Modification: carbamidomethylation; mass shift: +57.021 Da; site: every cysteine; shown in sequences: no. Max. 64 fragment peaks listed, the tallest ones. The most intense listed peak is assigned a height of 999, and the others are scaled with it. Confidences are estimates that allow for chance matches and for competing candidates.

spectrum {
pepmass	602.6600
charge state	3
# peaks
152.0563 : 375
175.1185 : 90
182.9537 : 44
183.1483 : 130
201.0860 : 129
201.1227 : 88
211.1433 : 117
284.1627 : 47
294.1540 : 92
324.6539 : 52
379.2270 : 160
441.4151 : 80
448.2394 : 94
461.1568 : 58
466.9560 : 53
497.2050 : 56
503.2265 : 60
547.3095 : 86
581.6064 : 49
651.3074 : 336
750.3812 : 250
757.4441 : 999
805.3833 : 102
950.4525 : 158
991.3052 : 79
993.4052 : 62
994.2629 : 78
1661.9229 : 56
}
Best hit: GHVIDQ[Deamidated]VAEVPLVVSDK
Estimated confidence: fairly confident
Elemental formula: C80H132N20O27
Theoretical neutral mass: 1804.9571 Da
Mass error: +0.6 ppm
Matched intensity: 64%
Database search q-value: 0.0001
Protein's organism: Caenorhabditis elegans
Observed mass: 1804.958 Da
Order taken from the database: G1-V3, I4-Q6, A8-E9, P11-L12, V14-K17
Matched peaks:
int. PL-CO 183.1483
int. AE 201.0860
int. PL 211.1433
b3 294.1540
y7++ 379.2270
y4 448.2394
y5 547.3095
b6 651.3074
b7 750.3812
y7 757.4441
b9 950.4525

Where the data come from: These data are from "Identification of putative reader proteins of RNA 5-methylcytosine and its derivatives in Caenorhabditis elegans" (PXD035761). Sample organism: Caenorhabditis elegans. Experimental condition: material: whole worm lysate, RNA bait pulldown; time: gravid adult; medium: NGM plates with E. coli HB101. Protease for the digest: trypsin. Tandem mass spectra were obtained on Q Exactive. The software merged each recognised isotope cluster into one peak at charge 1.